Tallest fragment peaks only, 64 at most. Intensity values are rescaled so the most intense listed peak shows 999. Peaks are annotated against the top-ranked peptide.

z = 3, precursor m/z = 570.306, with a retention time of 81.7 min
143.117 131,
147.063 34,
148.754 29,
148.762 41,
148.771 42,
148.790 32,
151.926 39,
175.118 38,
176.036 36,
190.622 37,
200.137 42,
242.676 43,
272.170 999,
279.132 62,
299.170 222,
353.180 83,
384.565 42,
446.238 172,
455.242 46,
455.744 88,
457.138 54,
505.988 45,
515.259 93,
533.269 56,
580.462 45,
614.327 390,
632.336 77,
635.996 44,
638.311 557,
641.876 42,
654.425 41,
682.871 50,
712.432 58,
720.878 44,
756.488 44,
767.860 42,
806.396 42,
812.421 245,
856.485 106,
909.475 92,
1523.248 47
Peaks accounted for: y1 175.118 | y2 272.170 | y7 812.421 | y8 909.475 | y8 2+ 455.242 | b2 299.170 | b3 446.238 | b4 533.269 | b5 632.336 | b4-H2O 515.259 | b5-H2O 614.327 | a1 143.117 | internal APPS 353.180 | internal PPSQLD 638.311
Proposed sequence: [Carbamidomethyl]-IQFSVPAPPSQLDPR (likely)
Measured neutral mass: 1707.896 Da

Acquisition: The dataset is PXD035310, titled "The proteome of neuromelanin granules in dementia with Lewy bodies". Source organism: Homo sapiens. Enzyme: trypsin. Spectra were acquired by HCD fragmentation; the instrument was Orbitrap Fusion Lumos.